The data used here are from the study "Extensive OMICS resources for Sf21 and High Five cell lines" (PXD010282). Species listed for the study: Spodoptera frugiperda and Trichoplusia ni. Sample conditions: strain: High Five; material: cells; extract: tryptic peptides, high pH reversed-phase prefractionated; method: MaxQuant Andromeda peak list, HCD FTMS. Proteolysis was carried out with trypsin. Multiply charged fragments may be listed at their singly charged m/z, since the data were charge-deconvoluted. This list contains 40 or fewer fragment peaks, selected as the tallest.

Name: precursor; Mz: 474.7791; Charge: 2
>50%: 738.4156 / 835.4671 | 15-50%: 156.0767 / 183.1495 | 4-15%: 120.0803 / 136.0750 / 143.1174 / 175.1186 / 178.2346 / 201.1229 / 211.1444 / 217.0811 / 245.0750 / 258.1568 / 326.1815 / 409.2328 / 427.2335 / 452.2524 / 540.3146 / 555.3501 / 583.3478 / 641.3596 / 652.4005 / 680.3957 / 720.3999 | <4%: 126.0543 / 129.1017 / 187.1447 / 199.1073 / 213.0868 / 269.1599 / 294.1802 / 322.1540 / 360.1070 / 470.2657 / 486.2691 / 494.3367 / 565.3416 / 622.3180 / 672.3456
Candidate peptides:
1. LPPTITGLH (confidence 99%)
Precursor mass error: -0.4 ppm
Share of listed intensity explained: 78%
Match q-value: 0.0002
Species: Trichoplusia ni
Residues whose order the peaks leave open: none
Matched peaks:
* 156.0767 = y1
* 183.1495 = a2
* 199.1073 = PT internal
* 211.1444 = b2
* 269.1599 = y2
* 326.1815 = y3
* 409.2328 = y8-H2O^2+
* 427.2335 = y4
* 540.3146 = y5
* 583.3478 = PTITGL internal
* 641.3596 = y6
* 652.4005 = a7
* 680.3957 = b7
* 720.3999 = y7-H2O
* 738.4156 = y7
* 835.4671 = y8